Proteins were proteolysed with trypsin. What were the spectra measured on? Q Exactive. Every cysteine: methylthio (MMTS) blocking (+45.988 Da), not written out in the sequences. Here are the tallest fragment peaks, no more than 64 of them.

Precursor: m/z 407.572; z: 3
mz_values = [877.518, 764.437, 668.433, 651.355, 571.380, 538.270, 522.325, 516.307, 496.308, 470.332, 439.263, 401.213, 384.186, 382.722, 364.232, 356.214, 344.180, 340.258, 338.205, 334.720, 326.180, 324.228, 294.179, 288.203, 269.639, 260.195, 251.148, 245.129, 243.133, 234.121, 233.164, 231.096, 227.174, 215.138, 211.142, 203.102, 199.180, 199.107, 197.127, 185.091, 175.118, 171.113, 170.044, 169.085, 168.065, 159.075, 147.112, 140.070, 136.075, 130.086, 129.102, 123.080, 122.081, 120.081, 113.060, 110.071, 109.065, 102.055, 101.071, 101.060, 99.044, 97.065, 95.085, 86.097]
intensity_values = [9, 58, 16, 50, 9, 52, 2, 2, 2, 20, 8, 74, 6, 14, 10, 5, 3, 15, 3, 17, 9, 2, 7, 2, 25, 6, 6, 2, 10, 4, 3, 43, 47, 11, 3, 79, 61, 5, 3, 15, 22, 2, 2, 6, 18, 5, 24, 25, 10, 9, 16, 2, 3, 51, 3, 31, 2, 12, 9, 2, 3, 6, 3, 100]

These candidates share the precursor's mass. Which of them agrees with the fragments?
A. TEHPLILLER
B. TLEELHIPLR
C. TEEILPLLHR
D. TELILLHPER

D fits best.

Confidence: very strong
Annotation:
mz,ion
86.097,imm. L/I
102.055,imm. E
110.071,imm. H
175.118,y1
199.180,internal LI-CO
203.102,a2
215.138,internal EL-CO
227.174,internal LI
231.096,b2
243.133,internal EL
251.148,internal LH
269.639,y4++
326.180,y5++
338.205,internal ELI-H2O
340.258,internal LIL
344.180,b3
356.214,internal ELI
364.232,internal LLH
382.722,y6++
384.186,y3-NH3
401.213,y3
439.263,y7++
538.270,y4
651.355,y5
764.437,y6
877.518,y7